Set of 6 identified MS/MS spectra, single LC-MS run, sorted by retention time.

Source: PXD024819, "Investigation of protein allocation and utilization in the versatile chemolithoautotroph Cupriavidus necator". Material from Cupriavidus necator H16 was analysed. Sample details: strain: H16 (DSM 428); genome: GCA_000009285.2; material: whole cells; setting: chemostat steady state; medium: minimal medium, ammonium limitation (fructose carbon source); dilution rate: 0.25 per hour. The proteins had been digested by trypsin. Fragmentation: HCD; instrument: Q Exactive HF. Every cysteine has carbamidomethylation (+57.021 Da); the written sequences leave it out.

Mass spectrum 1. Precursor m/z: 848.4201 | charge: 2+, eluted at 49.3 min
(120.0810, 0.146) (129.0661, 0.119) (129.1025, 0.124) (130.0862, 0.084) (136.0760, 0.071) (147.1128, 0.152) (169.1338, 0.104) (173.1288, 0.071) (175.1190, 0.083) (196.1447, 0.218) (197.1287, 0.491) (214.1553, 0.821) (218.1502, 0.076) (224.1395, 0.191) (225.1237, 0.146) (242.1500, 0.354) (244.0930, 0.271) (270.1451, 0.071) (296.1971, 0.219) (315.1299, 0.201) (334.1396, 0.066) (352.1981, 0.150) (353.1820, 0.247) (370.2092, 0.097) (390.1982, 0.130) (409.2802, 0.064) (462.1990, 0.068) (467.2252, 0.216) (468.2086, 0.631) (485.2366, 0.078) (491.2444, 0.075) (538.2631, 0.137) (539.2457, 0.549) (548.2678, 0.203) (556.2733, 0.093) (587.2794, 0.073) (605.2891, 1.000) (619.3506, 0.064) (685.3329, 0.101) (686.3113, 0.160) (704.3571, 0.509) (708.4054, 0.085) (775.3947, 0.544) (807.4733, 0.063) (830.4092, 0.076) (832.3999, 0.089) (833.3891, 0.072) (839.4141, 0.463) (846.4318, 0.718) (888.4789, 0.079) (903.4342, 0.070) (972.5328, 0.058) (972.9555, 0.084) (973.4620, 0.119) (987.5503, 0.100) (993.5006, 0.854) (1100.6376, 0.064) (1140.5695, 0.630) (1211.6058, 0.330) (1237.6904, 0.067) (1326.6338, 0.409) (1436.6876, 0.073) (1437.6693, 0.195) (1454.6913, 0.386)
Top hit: QIQDAFFAAVGGTNEK (99%)
Explained peaks: 120.0810 immonium F | 129.1025 y1-H2O | 130.0862 y1-NH3 | 147.1128 y1 | 214.1553 a2 | 224.1395 b2-H2O | 225.1237 b2-NH3 | 242.1500 b2 | 244.0930 int. QD | 315.1299 int. QDA | 334.1396 int. DAF | 352.1981 b3-H2O | 353.1820 b3-NH3 | 370.2092 b3 | 390.1982 y3 | 462.1990 int. QDAF | 467.2252 b4-H2O | 468.2086 b4-NH3 | 485.2366 b4 | 491.2444 y4 | 538.2631 b5-H2O | 539.2457 b5-NH3 | 548.2678 y5 | 556.2733 b5 | 587.2794 y6-H2O | 605.2891 y6 | 685.3329 b6-H2O | 686.3113 b6-NH3 | 704.3571 y7 | 775.3947 y8 | 832.3999 b7-H2O | 833.3891 b7-NH3 | 839.4141 p-H2O(2+) | 846.4318 y9 | 903.4342 b8-H2O | 993.5006 y10 | 1140.5695 y11 | 1211.6058 y12 | 1326.6338 y13 | 1436.6876 y14-H2O | 1437.6693 y14-NH3 | 1454.6913 y14

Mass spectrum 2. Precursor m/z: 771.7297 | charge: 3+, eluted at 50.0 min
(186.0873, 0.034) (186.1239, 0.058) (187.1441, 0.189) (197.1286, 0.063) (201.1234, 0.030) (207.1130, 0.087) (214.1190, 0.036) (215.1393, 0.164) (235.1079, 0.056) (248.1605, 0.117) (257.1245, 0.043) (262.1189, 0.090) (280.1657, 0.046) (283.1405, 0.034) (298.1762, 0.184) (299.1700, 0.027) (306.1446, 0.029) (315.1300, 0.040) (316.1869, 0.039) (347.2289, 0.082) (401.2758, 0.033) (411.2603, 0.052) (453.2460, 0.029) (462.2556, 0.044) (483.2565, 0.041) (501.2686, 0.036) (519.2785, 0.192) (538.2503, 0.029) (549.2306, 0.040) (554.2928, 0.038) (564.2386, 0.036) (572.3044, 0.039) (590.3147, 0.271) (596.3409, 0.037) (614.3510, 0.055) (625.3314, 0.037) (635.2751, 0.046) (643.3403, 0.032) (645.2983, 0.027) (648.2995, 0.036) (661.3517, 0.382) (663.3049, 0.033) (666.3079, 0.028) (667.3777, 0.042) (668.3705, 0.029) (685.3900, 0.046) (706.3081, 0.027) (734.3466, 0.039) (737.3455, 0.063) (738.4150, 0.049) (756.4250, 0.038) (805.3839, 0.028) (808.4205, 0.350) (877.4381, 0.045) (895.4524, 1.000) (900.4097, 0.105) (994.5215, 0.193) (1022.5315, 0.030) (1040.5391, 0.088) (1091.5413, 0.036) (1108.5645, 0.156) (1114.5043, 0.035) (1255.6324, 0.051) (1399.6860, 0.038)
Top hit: ITTINAAAGTGSFNVSFAAGDVTK (99%)
Explained peaks: 186.0873 int. NA | 186.1239 int. NV-CO | 187.1441 a2 | 197.1286 b2-H2O | 201.1234 int. VT | 207.1130 int. SF-CO | 214.1190 int. NV | 215.1393 b2 | 235.1079 int. SF | 248.1605 y2 | 257.1245 int. NAA | 262.1189 int. FN | 298.1762 b3-H2O | 299.1700 int. INA | 306.1446 int. SFA | 315.1300 int. AAGD | 316.1869 b3 | 347.2289 y3 | 411.2603 b4-H2O | 462.2556 y4 | 501.2686 y5-H2O | 519.2785 y5 | 572.3044 y6-H2O | 590.3147 y6 | 596.3409 b6-H2O | 614.3510 b6 | 643.3403 y7-H2O | 661.3517 y7 | 667.3777 b7-H2O | 685.3900 b7 | 738.4150 b8-H2O | 756.4250 b8 | 808.4205 y8 | 877.4381 y9-H2O | 895.4524 y9 | 994.5215 y10 | 1040.5391 b12-H2O | 1091.5413 y11-NH3 | 1108.5645 y11 | 1255.6324 y12 | 1399.6860 y14

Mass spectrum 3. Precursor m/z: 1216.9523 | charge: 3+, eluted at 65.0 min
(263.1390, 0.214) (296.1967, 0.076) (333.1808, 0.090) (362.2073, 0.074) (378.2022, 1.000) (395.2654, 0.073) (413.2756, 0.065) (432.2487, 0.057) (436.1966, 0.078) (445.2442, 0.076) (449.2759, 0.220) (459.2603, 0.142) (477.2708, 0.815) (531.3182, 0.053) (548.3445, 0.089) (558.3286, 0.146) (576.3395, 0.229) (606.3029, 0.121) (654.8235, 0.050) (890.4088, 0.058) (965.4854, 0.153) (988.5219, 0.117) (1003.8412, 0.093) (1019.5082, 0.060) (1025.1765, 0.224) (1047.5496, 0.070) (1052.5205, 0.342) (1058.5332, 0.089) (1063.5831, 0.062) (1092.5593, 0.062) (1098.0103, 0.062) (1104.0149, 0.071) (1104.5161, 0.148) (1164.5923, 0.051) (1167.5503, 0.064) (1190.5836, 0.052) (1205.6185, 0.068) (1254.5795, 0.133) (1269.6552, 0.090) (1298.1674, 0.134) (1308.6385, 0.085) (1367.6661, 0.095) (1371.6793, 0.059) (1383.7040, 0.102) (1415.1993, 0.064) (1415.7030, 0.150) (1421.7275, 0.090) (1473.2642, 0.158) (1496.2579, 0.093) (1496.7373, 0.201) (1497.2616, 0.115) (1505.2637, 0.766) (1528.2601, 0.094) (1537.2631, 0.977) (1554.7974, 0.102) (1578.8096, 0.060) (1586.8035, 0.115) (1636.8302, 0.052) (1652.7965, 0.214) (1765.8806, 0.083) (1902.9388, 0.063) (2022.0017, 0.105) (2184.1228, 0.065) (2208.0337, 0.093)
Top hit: TLYVVPFSM[+15.9949]GPLGSPIAHIGVELSDSPYVAVNM[+15.9949]R (99%)
Explained peaks: 263.1390 int. YV | 296.1967 int. VVP | 362.2073 int. YVV | 378.2022 b3 | 436.1966 y3 | 449.2759 a4 | 459.2603 b4-H2O | 477.2708 b4 | 548.3445 a5 | 558.3286 b5-H2O | 576.3395 b5 | 606.3029 y5 | 965.4854 y8 | 988.5219 y9-CH4SO | 1047.5496 b10-CH4SO | 1052.5205 y9 | 1092.5593 y20(2+) | 1164.5923 y22(2+) | 1167.5503 y10 | 1190.5836 b11-H2O | 1254.5795 y11 | 1269.6552 y24(2+) | 1298.1674 y25(2+) | 1367.6661 y12 | 1371.6793 y26(2+) | 1415.1993 y27(2+) | 1415.7030 y27(2+) M+1 | 1505.2637 y29-CH4SO(2+) | 1528.2601 y29-H2O(2+) | 1537.2631 y29(2+) | 1554.7974 y30-CH4SO(2+) | 1586.8035 y30(2+) | 1652.7965 y15 | 1765.8806 y16 | 1902.9388 y17 | 2184.1228 y20

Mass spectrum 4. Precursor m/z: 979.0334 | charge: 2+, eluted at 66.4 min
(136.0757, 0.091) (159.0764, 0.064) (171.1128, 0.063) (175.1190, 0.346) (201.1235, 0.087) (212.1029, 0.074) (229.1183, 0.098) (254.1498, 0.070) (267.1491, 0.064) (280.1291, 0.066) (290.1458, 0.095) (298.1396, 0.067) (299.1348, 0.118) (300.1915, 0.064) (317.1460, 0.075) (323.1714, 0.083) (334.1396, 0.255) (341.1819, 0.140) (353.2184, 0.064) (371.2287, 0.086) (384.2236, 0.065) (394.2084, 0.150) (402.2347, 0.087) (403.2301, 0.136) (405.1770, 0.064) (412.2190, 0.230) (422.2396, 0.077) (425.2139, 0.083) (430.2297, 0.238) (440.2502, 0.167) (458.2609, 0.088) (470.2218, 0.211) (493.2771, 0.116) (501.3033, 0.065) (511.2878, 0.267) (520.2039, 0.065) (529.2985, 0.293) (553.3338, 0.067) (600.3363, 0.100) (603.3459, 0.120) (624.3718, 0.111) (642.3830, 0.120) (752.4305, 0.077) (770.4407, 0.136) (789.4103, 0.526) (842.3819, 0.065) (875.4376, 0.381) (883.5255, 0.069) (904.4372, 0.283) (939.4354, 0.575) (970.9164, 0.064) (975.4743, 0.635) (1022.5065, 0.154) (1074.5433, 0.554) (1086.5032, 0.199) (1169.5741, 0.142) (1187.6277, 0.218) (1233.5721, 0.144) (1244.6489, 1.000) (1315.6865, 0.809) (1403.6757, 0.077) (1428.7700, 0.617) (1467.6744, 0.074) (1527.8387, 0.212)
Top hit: ASASLVIAGLVADGETVIDR (99%)
Explained peaks: 159.0764 b2 | 171.1128 int. GL | 175.1190 y1 | 201.1235 int. SL | 212.1029 b3-H2O | 229.1183 int. ID | 290.1458 y2 | 299.1348 b4-H2O | 300.1915 int. SLV | 317.1460 b4 | 371.2287 int. ASLV | 402.2347 a5 | 403.2301 y3 | 412.2190 b5-H2O | 430.2297 b5 | 501.3033 a6 | 511.2878 b6-H2O | 529.2985 b6 | 603.3459 y5 | 624.3718 b7-H2O | 642.3830 b7 | 752.4305 b9-H2O | 770.4407 b9 | 789.4103 y7 | 883.5255 b10 | 904.4372 y8 | 975.4743 y9 | 1074.5433 y10 | 1187.6277 y11 | 1244.6489 y12 | 1315.6865 y13 | 1428.7700 y14 | 1527.8387 y15

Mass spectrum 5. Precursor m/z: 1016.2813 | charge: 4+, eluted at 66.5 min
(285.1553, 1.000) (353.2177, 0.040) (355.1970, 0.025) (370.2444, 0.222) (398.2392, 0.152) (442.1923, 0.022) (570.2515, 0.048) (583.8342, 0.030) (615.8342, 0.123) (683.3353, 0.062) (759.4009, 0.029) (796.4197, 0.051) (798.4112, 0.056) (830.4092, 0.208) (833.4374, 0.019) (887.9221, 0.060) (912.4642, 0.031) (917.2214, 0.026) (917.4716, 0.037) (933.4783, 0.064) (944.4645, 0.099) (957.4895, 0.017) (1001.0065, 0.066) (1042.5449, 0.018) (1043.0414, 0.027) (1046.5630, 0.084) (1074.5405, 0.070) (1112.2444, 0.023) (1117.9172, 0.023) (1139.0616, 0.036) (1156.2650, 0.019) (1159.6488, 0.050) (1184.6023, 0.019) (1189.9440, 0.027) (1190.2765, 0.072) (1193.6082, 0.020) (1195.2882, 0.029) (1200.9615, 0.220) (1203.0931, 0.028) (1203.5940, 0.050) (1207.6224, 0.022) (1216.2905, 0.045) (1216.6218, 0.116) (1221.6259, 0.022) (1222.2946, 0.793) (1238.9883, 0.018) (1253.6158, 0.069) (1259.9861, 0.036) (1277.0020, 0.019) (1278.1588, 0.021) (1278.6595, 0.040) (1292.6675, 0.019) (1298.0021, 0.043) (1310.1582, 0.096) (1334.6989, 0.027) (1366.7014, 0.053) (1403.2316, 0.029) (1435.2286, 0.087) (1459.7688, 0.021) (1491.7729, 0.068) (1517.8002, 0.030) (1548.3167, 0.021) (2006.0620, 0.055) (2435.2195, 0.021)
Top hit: AVNIPTDQQILHILTQEFIIDGQEDVREPIGM[+15.9949]SGIR (99%)
Explained peaks: 285.1553 b3 | 370.2444 a4 | 398.2392 b4 | 442.1923 int. PTDQ | 570.2515 int. PTDQQ | 583.8342 y11-CH4SO(2+) | 615.8342 y11(2+) | 683.3353 int. PTDQQI | 798.4112 y15-CH4SO(2+) | 830.4092 y15(2+) | 887.9221 y16(2+) | 912.4642 y17-CH4SO(2+) | 944.4645 y17(2+) | 957.4895 y9-H2O | 1001.0065 y18(2+) | 1042.5449 y19-CH4SO(2+) | 1043.0414 y19-CH4SO(2+) M+1 | 1074.5405 y19(2+) | 1117.9172 y29(3+) | 1139.0616 y20(2+) | 1156.2650 y30(3+) | 1189.9440 y31(3+) | 1190.2765 y31(3+) M+1 | 1203.0931 y21(2+) | 1203.5940 y21(2+) M+1 | 1222.2946 y32(3+) | 1253.6158 y22(2+) | 1259.9861 y33(3+) | 1278.1588 y23-CH4SO(2+) | 1278.6595 y23-CH4SO(2+) M+1 | 1298.0021 y34(3+) | 1310.1582 y23(2+) | 1334.6989 y24-CH4SO(2+) | 1366.7014 y24(2+) | 1403.2316 y25-CH4SO(2+) | 1435.2286 y25(2+) | 1459.7688 y26-CH4SO(2+) | 1491.7729 y26(2+) | 1548.3167 y27(2+)

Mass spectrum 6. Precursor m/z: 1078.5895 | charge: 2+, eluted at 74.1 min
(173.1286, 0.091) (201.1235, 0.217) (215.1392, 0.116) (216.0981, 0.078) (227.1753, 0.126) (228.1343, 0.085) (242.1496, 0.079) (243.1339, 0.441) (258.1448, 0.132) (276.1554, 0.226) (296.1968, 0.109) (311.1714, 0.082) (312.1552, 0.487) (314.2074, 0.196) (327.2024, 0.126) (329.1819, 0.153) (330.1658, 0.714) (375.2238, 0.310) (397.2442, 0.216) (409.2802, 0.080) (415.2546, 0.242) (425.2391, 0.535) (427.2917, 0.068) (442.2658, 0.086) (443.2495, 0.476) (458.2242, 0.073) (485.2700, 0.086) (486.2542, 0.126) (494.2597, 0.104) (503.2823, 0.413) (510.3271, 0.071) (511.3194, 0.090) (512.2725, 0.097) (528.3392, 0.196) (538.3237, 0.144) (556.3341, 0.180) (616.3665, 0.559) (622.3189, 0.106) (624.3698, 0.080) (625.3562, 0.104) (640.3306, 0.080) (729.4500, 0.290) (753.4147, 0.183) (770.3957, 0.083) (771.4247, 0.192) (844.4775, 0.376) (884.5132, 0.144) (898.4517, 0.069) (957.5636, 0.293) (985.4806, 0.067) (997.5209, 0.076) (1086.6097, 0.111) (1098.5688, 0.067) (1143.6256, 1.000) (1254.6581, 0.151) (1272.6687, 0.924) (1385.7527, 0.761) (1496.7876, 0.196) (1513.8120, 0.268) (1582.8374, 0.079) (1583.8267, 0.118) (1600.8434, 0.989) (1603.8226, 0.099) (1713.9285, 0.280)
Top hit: LESLLSQLEGEIDILQVEK (99%)
Explained peaks: 173.1286 int. SL-CO | 201.1235 int. SL | 215.1392 a2 | 216.0981 int. SQ | 227.1753 int. LL | 228.1343 int. QV | 242.1496 int. QL | 243.1339 b2 | 258.1448 y2-H2O | 276.1554 y2 | 296.1968 int. SLL-H2O | 311.1714 int. LSQ-H2O | 312.1552 b3-H2O | 314.2074 int. SLL | 329.1819 int. LSQ | 330.1658 b3 | 375.2238 y3 | 415.2546 a4 | 425.2391 b4-H2O | 442.2658 int. LLSQ | 443.2495 b4 | 458.2242 int. SQLE | 485.2700 y4-H2O | 486.2542 y4-NH3 | 503.2823 y4 | 528.3392 a5 | 538.3237 b5-H2O | 556.3341 b5 | 616.3665 y5 | 625.3562 b6-H2O | 729.4500 y6 | 753.4147 b7-H2O | 771.4247 b7 | 844.4775 y7 | 884.5132 b8 | 957.5636 y8 | 1086.6097 y9 | 1143.6256 y10 | 1254.6581 y11-H2O | 1272.6687 y11 | 1385.7527 y12 | 1496.7876 y13-NH3 | 1513.8120 y13 | 1582.8374 y14-H2O | 1583.8267 y14-NH3 | 1600.8434 y14 | 1713.9285 y15